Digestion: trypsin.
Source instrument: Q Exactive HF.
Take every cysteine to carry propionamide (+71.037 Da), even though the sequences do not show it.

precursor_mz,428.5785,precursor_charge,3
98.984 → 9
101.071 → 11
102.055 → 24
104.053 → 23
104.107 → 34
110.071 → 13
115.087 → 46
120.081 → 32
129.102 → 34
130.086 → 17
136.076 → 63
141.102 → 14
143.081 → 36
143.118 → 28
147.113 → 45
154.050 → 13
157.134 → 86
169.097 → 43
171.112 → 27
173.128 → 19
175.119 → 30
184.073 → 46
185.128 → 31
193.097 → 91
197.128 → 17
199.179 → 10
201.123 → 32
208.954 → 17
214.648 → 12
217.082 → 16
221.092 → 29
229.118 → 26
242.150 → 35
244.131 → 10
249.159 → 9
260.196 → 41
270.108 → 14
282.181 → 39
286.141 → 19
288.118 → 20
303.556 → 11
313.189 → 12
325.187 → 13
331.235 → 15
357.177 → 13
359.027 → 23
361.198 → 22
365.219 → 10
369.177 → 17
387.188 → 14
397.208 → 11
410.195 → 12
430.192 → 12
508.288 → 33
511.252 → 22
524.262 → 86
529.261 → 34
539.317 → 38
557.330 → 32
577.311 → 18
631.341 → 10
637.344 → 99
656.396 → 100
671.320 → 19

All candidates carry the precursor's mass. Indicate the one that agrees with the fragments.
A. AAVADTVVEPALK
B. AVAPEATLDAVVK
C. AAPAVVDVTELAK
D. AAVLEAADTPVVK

AAVADTVVEPALK (A). Matched b and y ion counts: 10 for A, 4 for B, 3 for C and 4 for D.

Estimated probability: 0.99
Assigned peaks:
656.40 → y6
115.09 → a2
147.11 → y1
260.20 → y2
282.18 → int. PAL
539.32 → y5-H2O
143.08 → b2
242.15 → b3
129.10 → y1-H2O
529.26 → b6
557.33 → y5
102.06 → imm(E)
511.25 → b6-H2O
288.12 → int. ADT
286.14 → int. VAD
130.09 → y1-NH3
331.24 → y3
387.19 → int. VADT
270.11 → int. ADT-H2O
357.18 → int. AVAD
214.65 → y4++
313.19 → b4
397.21 → int. VEPA